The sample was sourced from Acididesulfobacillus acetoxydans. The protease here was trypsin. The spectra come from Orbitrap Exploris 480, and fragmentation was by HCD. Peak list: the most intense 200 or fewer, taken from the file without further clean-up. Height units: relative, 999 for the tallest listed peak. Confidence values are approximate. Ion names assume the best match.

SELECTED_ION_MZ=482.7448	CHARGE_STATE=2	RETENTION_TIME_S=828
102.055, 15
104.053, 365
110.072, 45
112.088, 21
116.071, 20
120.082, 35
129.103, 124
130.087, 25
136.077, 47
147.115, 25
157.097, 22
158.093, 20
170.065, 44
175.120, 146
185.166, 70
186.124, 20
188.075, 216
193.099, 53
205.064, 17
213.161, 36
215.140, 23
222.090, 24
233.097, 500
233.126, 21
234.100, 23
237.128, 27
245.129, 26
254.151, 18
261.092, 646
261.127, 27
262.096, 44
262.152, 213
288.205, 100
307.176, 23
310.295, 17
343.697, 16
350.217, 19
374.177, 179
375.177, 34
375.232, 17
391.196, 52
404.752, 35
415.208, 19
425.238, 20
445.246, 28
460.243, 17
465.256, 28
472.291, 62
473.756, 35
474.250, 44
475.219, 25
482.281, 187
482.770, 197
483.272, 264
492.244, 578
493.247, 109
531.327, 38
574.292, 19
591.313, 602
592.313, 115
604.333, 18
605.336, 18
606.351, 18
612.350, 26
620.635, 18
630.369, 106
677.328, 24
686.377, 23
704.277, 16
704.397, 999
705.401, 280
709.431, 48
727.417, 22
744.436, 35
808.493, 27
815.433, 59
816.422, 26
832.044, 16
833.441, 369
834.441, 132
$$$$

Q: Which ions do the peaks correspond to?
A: imm(E) = 102.06 | imm(M) = 104.05 | imm(R-NH3) = 112.09 | y1-NH3 = 158.09 | y1 = 175.12 | int(LV-CO) = 185.17 | int(LV) = 213.16 | a2 = 233.10 | a2 isotope = 234.10 | y2-NH3 = 245.13 | b2 = 261.09 | b2 isotope = 262.10 | y2 = 262.15 | y6-H2O^2 = 343.70 | b3 = 374.18 | b3 isotope = 375.18 | y3 = 391.20 | y4-NH3 = 475.22 | y4 = 492.24 | y4 isotope = 493.25 | b5 = 574.29 | y5 = 591.31 | y5 isotope = 592.31 | y6 = 704.40 | y6 isotope = 705.40 | y7-H2O = 815.43 | y7-NH3 = 816.42 | y7 = 833.44 | y7 isotope = 834.44

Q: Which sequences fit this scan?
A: MELVTESR (near certain)

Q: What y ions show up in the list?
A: y1, y2, y3, y4, y5, y6 and y7.

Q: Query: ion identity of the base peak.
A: m/z 704.397 is y6: the last 6 residues (LVTESR), charge 1+.

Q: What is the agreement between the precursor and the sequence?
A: With a calculated m/z of 482.7420, the error comes to +5.7 ppm.

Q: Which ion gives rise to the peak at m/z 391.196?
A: The ion observed at m/z 391.196 is y3. It represents the last 3 residues (ESR), charge 1+.